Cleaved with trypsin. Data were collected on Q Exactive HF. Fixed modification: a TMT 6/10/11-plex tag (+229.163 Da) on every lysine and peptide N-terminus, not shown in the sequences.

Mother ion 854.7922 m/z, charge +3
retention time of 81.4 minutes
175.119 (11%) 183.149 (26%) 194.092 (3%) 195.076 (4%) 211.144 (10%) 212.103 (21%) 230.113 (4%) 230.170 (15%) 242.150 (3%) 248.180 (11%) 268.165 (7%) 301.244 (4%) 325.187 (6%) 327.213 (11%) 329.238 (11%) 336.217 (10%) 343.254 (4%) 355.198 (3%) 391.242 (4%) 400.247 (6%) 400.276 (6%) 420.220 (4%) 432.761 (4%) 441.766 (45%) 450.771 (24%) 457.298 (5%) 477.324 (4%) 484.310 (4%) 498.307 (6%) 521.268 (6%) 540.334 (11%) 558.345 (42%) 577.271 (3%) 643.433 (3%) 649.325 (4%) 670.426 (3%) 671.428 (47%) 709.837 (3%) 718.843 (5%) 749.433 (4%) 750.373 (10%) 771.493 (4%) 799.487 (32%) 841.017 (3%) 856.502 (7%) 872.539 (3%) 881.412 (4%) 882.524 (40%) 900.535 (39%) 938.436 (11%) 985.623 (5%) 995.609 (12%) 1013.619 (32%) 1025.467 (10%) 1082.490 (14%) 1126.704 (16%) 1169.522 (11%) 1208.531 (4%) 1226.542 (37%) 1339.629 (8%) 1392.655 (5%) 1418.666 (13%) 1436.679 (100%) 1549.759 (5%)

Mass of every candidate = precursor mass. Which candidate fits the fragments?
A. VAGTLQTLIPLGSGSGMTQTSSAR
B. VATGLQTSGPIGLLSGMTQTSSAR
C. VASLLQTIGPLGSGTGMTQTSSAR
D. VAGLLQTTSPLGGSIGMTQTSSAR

A fits best.

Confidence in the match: confident, 99%
Fragment matches:
- 175.119: y1
- 420.220: y4
- 521.268: y5
- 649.325: y6
- 750.373: y7
- 881.412: y8
- 938.436: y9
- 1025.467: y10
- 1082.490: y11
- 1169.522: y12
- 1226.542: y13
- 1339.629: y14
- 1436.679: y15
- 718.843: y15^2+
- 1549.759: y16
- 329.238: b1
- 400.276: b2
- 457.298: b3
- 558.345: b4
- 671.428: b5
- 799.487: b6
- 900.535: b7
- 1013.619: b8
- 1126.704: b9
- 1208.531: y13-18
- 1418.666: y15-18
- 709.837: y15-18^2+
- 540.334: b4-18
- 882.524: b7-18
- 995.609: b8-18
- 301.244: a1
- 643.433: a5
- 771.493: a6
- 872.539: a7
- 985.623: a8
- 183.149: int(IP-28)
- 211.144: int(IP)
- 212.103: int(QT-18)
- 230.113: int(QT)
- 242.150: int(LQ)
- 268.165: int(PLG)
- 355.198: int(PLGS)
- 230.170: intact tag